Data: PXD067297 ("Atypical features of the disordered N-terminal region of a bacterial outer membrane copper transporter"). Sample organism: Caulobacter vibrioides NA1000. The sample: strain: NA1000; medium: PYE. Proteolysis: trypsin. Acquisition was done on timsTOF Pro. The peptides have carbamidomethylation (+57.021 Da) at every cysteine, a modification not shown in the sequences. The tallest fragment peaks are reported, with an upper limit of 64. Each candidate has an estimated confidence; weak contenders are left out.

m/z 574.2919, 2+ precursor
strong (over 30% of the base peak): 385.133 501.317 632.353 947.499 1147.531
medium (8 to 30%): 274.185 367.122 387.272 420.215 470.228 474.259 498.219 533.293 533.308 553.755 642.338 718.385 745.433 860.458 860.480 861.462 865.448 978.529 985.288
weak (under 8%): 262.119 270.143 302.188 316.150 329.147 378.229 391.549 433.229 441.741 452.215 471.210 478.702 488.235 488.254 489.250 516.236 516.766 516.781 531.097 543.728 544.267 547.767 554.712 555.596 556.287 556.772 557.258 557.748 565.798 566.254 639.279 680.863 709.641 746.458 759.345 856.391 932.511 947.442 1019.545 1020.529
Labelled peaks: 274.185 [y2], 387.272 [y3], 501.317 [y4], 632.353 [y5], 745.433 [y6], 860.458 [y7], 947.499 [y8], 474.259 [y8++], 516.236 [b5], 385.133 [b4-H2O], 498.219 [b5-H2O], 856.391 [b8-H2O], 488.235 [a5], 316.150 [internal-SDL]
Peptide: EASDLMNLVR
Match probability: 0.99
Also possible: none found
Modifications: none
Monoisotopic mass: 1146.5703 Da
Share of listed intensity explained: 46%
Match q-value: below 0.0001
Protein's organism: Caulobacter vibrioides
Measured neutral mass: 1146.569 Da